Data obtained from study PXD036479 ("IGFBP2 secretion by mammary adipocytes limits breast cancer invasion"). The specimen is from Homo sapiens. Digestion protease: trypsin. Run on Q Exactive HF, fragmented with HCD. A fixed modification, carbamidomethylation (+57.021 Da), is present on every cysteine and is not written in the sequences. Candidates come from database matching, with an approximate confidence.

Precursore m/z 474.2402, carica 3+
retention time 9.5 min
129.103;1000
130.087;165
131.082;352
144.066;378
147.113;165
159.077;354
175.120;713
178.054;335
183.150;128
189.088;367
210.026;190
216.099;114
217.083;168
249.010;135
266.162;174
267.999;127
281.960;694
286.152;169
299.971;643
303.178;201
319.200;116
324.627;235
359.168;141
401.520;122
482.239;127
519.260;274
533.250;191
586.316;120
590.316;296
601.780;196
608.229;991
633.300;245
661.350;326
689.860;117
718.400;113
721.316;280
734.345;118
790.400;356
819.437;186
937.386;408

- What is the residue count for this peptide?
  12 amino acid residues.

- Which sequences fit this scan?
  * KSQEITTNSEQR, probability 99%

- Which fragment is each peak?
  - 175.120: y1
- 303.178: y2
- 519.260: y4
- 633.300: y5
- 734.345: y6
- 586.316: b5
- 286.152: y2-NH3
- 359.168: y6-NH3(2+)

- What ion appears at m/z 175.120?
  m/z: 175.120 | Ion: y1 | Description: the last residue (R), charge 1+